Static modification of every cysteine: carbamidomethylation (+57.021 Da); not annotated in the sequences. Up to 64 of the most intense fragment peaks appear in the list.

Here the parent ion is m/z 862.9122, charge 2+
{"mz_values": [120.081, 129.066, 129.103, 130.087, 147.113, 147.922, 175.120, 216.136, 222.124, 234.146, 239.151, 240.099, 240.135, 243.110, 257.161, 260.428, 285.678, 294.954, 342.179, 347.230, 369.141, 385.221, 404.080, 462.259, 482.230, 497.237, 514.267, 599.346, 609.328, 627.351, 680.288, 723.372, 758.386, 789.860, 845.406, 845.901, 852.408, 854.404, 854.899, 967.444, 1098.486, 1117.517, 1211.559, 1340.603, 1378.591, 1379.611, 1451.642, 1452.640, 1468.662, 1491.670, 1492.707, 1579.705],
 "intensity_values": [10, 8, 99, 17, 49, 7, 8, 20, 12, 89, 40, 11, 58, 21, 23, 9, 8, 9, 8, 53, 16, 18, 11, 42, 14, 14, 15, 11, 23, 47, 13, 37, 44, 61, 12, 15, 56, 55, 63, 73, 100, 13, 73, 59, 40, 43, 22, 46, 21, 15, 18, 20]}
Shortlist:
  KQQELMDENFDLSK	0.99
Explained intensity: 81%
Protein: Calcium-binding and coiled-coil domain-containing protein 2 (CALCOCO2, Q13137)
Measured neutral mass: 1723.810 Da
Order taken from the database: K1-Q2
Peak labels: y(1) +K 147.113, y(2) +S 234.146, y(3) +L 347.230, y(4) +D 462.259, y(5) +F 609.328, y(6) +N 723.372, y(7) +E 852.408, y(8) +D 967.444, y(9) +M 1098.486, y(10) +L 1211.559, y(11) +E 1340.603, y(12) +Q 1468.662, b(2) +KQ 257.161, b(3) +Q 385.221, b(4) +E 514.267, b(5) +L 627.351, b(6) +M 758.386, b(11) 1378.591, b(12) +L 1491.670, b(13)^2+ +S 789.860, y(1)-H2O 129.103, y(1)-NH3 130.087, y(2)-H2O 216.136, y(12)-NH3 1451.642, y(13)-NH3 1579.705, b(2)-H2O 239.151, b(2)-NH3 240.135, b(4)-NH3 497.237, precursor-NH3^2+ 854.404, imm F 120.081, precursor-NH3^2+ isotope 854.899

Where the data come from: The analysed material came from Homo sapiens. Digestion was done with trypsin. Dissociation method: HCD.